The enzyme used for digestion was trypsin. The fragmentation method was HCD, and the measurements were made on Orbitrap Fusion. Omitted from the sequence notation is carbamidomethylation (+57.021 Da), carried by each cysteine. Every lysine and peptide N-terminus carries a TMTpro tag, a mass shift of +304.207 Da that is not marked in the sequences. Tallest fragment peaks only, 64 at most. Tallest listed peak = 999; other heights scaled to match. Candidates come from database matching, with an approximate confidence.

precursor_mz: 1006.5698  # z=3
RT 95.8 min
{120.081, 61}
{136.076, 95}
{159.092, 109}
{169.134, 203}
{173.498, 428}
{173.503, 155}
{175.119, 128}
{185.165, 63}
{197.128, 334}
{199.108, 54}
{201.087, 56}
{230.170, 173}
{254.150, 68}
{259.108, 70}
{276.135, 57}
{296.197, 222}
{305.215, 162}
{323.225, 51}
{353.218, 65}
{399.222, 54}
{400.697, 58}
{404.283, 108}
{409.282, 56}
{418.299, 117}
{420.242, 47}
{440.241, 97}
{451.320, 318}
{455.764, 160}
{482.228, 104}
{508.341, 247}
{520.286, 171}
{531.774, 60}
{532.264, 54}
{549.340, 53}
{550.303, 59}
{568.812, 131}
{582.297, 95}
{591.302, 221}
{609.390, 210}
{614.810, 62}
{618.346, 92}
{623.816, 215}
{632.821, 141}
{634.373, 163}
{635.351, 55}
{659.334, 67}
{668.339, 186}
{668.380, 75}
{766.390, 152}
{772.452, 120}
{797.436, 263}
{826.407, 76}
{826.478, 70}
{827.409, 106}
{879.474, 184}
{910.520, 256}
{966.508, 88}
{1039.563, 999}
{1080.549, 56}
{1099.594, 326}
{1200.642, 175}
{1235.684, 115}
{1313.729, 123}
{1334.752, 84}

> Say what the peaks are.
y1 451.320; y2 508.341; y3 609.390; y4 772.452; y7 1099.594; y7++ 550.303; y8 1200.642; y9 1313.729; b1 404.283; b3 634.373; b4 797.436; b5 910.520; b6 1039.563; b8 1235.684; b9 1334.752; PV-CO internal 169.134; PV internal 197.128; TP internal 199.108; PVV internal 296.197; PVVL internal 409.282; imm Y 136.076; tag ion 305.215

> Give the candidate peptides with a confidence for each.
VTEYLEPVVLGTVITPTEYTGK
Certainty: high

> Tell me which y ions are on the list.
y1, y2, y3, y4, y7, y8 and y9.